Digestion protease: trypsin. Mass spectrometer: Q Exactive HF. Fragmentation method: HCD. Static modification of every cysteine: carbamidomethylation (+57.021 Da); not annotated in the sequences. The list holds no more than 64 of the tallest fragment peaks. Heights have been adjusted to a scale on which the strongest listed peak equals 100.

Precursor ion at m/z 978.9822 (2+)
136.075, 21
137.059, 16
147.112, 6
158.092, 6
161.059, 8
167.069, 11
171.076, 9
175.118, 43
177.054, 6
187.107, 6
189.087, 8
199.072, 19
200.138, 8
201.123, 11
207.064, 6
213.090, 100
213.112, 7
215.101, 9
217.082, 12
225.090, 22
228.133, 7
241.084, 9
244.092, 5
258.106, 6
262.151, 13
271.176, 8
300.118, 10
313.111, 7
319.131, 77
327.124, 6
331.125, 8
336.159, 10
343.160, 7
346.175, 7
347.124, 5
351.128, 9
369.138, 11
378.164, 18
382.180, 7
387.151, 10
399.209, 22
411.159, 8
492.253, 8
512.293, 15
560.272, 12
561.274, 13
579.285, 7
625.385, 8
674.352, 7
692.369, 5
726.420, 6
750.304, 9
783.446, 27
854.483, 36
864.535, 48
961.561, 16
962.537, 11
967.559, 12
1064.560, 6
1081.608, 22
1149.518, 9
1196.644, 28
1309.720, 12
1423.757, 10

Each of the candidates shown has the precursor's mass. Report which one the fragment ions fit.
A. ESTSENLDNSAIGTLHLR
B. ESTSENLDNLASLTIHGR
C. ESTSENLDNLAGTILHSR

The answer is C, ESTSENLDNLAGTILHSR. Ion matches (b and y): 7 for A, 9 for B and 13 for C.

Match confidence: almost certain, 99%
Assignments:
y1-NH3+	158.092
y1+	175.118
a2+	189.087
b2-H2O+	199.072
b2+	217.082
y2+	262.151
b3-H2O+	300.118
internal-SEN-H2O	313.111
internal-SEN	331.125
internal-NLD	343.160
y3-NH3+	382.180
b4-H2O+	387.151
y3+	399.209
y4+	512.293
y6+	726.420
y7+	783.446
y8+	854.483
y9+	967.559
y10+	1081.608
y11+	1196.644
y12+	1309.720
y13+	1423.757